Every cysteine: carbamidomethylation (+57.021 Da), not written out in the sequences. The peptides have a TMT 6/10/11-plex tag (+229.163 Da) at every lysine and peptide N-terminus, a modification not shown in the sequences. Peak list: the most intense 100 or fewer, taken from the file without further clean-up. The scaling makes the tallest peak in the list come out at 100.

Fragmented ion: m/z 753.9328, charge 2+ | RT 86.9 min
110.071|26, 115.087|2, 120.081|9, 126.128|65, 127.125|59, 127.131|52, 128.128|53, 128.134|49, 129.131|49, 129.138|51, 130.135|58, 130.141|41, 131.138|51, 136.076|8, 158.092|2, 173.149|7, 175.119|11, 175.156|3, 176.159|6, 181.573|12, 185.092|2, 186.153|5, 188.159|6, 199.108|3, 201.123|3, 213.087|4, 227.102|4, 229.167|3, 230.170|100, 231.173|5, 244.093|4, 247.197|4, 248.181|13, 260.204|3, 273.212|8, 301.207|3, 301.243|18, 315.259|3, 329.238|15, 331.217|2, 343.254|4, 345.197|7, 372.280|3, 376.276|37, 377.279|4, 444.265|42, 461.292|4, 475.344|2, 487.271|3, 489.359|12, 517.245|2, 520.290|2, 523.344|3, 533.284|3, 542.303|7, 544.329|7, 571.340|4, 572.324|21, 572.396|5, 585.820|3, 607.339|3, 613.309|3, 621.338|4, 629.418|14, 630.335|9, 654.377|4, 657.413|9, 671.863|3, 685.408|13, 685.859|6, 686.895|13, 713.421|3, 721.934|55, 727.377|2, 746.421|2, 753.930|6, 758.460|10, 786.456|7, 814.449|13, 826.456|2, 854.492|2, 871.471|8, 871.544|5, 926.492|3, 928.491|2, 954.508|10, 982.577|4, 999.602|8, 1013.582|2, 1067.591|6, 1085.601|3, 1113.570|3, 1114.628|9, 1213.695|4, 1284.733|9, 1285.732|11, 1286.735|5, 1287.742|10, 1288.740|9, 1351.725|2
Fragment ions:
* 230.170 = whole tag
* 126.128 = reporter
* 127.125 = reporter
* 130.135 = reporter
* 721.934 = precursor-64^2
* 128.128 = reporter
* 127.131 = reporter
* 129.138 = reporter
* 131.138 = reporter
* 129.131 = reporter
* 128.134 = reporter
* 444.265 = b2
* 130.141 = reporter
* 376.276 = y1
* 572.324 = b3
* 301.243 = a1
* 329.238 = b1
* 629.418 = y4-64
* 685.408 = b4
* 814.449 = b5
* 489.359 = y2
* 758.460 = y5-64
* 954.508 = b7-64
* 1114.628 = y8-64
* 657.413 = a4
* 871.471 = b6
* 999.602 = y7-64
* 544.329 = a3
* 786.456 = a5
* 753.930 = precursor^2
* 1067.591 = b8-64
* 572.396 = y3-64
* 231.173 = whole tag isotope
* 871.544 = y6-64
* 377.279 = y1 isotope
Candidates:
  VDQLEGM(+15.99)LK, probability 0.99
Modified residues: oxidation on M7
Formula: C60[13C]8H117N13[15N]2O20S
Calculated mass: 1505.8529 Da
Precursor mass error: -1.2 ppm
Explained intensity: 75%

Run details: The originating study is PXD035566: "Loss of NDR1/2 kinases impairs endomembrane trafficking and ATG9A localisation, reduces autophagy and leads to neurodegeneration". Biological source: Mus musculus. Sample conditions: strain: C57BL/6J background; material: hippocampus; time: postnatal day 20; extract: total proteome (phospho-enrichment flow-through), high-pH reversed-phase fraction; tmt mix: 5 control and 5 Ndr1/2 double knockout hippocampi; fraction: high-pH fraction 4. The proteins had been digested by trypsin. Setup: Orbitrap Eclipse, HCD.